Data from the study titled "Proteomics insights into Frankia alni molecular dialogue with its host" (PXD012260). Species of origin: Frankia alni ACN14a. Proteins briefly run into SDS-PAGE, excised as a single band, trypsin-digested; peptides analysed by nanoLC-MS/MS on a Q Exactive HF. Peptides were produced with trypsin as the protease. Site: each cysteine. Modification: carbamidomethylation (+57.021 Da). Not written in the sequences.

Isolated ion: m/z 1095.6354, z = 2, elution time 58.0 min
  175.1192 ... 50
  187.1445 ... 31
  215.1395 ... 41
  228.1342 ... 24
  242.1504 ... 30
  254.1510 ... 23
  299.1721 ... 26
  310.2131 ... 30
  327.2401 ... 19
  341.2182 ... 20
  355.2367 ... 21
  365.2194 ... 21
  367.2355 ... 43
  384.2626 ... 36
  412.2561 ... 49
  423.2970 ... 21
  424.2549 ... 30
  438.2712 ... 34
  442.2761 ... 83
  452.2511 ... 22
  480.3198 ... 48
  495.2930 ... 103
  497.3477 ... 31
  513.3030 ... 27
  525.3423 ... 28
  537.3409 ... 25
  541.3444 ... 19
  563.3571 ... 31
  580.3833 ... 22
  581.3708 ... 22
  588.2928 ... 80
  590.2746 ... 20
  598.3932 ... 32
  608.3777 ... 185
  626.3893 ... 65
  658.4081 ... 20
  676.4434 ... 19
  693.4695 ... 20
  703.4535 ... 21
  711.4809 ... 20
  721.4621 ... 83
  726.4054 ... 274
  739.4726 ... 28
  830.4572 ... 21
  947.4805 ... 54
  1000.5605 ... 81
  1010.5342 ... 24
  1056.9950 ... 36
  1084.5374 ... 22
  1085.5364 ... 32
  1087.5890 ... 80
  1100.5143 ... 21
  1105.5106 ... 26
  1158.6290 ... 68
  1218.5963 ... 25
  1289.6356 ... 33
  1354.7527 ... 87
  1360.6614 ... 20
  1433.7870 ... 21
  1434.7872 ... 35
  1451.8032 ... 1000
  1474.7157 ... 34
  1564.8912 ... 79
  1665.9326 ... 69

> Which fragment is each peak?
1451.8032 (y15), 726.4054 (y15(2+)), 608.3777 (b7-H2O), 1354.7527 (y14), 721.4621 (b8-H2O), 442.2761 (y4), 1000.5605 (y10), 1087.5890 (y11), 1564.8912 (y16), 1665.9326 (y17), 1158.6290 (y12), 626.3893 (b7), 175.1192 (y1), 412.2561 (b5), 367.2355 (int(VPAV)), 215.1395 (int(LT)), 384.2626 (a5), 1434.7872 (y15-NH3), 598.3932 (a7), 187.1445 (int(LT-CO)), 497.3477 (a6), 242.1504 (b3), 739.4726 (b8), 525.3423 (b6), 299.1721 (int(AGLG)), 228.1342 (int(GLG)), 452.2511 (int(PPVAS)), 355.2367 (b4), 1433.7870 (y15-H2O), 365.2194 (int(PPVA)), 341.2182 (int(GLGL)), 711.4809 (a8), 327.2401 (a4), 541.3444 (y5)

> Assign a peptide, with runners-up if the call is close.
{"LAGLGLTLPPVASPAGAYVPAVR": 0.99}

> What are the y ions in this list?
y1, y4, y5, y10, y11, y12, y14, y15, y16 and y17.

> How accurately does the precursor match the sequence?
The mass error is -0.4 ppm, as the calculated m/z is 1095.6359.

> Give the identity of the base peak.
m/z 1451.8032 corresponds to y15, i.e. the last 15 residues (PPVASPAGAYVPAVR), charge 1+.